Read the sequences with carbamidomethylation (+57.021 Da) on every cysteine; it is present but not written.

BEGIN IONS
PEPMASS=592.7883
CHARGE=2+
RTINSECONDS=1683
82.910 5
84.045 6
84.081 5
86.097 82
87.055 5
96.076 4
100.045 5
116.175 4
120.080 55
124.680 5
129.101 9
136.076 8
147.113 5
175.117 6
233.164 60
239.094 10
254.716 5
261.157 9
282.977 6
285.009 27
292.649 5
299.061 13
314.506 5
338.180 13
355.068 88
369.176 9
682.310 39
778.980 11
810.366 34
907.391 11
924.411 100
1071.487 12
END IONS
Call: LFNQSQEYR (0.99)
Calculated monoisotopic mass: 1183.5622 Da; Residues the ladder does not order: S5-E7
Peak identities:
y1	175.117
y2	338.180
y5	682.310
y6	810.366
y7	924.411
y8	1071.487
b2	261.157
y7-17	907.391
a2	233.164
imm E-18	84.045
imm L/I	86.097
imm N	87.055
imm F	120.080
imm Y	136.076

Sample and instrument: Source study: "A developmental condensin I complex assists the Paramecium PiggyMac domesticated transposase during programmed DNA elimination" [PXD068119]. In terms of species, the sample is from Paramecium tetraurelia. Proteolysis: trypsin. Run on timsTOF Pro 2.